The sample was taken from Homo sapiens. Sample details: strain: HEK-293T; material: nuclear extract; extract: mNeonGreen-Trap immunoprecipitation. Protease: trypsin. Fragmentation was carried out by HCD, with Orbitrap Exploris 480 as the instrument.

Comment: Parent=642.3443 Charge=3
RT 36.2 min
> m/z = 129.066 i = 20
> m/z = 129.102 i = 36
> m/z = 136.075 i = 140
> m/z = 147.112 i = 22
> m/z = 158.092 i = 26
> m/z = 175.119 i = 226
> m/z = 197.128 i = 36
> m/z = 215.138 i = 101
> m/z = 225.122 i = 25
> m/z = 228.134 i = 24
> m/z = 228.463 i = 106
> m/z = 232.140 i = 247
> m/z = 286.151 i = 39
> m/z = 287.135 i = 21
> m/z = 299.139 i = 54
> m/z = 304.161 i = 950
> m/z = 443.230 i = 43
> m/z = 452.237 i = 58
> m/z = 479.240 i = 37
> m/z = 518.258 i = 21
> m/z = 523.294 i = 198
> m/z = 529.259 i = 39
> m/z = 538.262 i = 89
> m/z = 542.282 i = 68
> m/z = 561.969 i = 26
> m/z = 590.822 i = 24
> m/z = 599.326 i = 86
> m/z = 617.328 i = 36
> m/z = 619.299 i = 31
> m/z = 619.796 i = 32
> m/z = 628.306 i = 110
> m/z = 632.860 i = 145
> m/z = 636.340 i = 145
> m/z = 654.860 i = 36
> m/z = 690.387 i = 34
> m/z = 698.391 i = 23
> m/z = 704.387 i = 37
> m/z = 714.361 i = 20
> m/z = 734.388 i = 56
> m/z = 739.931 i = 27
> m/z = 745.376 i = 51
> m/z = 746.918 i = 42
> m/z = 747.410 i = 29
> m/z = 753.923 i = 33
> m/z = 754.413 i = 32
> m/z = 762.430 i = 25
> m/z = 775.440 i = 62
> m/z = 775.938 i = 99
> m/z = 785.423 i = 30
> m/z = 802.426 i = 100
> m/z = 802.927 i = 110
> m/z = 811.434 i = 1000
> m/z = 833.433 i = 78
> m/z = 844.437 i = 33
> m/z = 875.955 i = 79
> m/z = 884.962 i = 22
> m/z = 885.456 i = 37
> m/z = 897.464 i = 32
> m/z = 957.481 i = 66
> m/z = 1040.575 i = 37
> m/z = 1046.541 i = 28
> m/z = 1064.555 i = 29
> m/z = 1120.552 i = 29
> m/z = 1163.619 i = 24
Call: ELDSQRRPVVQVVDER - 0.99
PTMs: none
Molecular formula: C80H137N27O28
Calculated mass: 1924.0126 Da
Share of listed intensity explained: 69%
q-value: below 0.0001
Source protein: Kinesin-like protein KIF18B (KIF18B, Q86Y91)
Residues: 21-36
Species: Homo sapiens
Measured neutral mass: 1924.011 Da
Order taken from the database: E1-D3, S4-R7, P8-V9
Marked peaks:
* 811.434 = b14(2+)
* 304.161 = y2
* 175.119 = y1
* 523.294 = y13(3+)
* 636.340 = prec-H2O(3+)
* 802.927 = b14-NH3(2+)
* 215.138 = a2
* 802.426 = b14-H2O(2+)
* 775.938 = y13-NH3(2+)
* 599.326 = y5-H2O
* 875.955 = b15(2+)
* 833.433 = y14-NH3(2+)
* 775.440 = y13-H2O(2+)
* 745.376 = y6
* 443.230 = b7(2+)
* 286.151 = y2-H2O
* 704.387 = b12(2+)
* 1040.575 = y9
* 885.456 = b7
* 617.328 = y5
* 654.860 = b11(2+)
* 197.128 = internal-PV
* 753.923 = b13(2+)
* 844.437 = y7
* 1064.555 = b9-NH3
* 158.092 = y1-NH3
* 225.122 = b2-H2O
* 590.822 = b10(2+)
* 228.134 = internal-VQ
* 1163.619 = b10-NH3
* 287.135 = y2-NH3
* 518.258 = y4